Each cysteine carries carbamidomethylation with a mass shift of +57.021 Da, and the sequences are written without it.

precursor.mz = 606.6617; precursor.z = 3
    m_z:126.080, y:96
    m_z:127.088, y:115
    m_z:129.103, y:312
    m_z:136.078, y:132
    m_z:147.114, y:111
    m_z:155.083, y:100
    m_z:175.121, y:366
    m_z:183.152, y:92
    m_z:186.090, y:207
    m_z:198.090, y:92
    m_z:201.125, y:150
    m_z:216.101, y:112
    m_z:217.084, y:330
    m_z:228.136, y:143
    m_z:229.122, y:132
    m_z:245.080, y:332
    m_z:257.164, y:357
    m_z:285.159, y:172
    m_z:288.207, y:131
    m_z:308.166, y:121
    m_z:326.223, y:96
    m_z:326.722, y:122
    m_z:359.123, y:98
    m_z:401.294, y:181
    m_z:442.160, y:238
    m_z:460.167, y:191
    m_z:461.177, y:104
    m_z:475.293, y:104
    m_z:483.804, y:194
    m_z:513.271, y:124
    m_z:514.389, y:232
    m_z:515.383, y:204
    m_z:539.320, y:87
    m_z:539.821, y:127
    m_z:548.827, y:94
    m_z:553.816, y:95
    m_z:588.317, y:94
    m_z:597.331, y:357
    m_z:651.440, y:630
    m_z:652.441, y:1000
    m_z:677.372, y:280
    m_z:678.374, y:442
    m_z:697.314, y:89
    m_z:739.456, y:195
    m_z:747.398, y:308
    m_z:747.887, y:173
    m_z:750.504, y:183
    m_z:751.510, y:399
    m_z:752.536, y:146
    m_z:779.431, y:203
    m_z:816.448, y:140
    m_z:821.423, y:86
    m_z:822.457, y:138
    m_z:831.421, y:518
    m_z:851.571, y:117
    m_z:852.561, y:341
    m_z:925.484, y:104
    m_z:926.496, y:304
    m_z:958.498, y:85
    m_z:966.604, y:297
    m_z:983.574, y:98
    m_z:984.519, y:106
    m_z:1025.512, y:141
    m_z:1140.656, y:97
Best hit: NPLGGAVALGHPLGCTGAR
Confidence: speculative, 35%
Alternative assignments: none
Fragment annotation:
y1	175.121
b3-NH3	308.166
y16 2+	747.398
y8	831.421
y10	1025.512

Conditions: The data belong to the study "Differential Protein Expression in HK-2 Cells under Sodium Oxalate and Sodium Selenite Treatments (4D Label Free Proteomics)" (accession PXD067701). Biological source: Homo sapiens. Proteins were proteolysed with trypsin. Instrument: Q Exactive; fragmentation: HCD.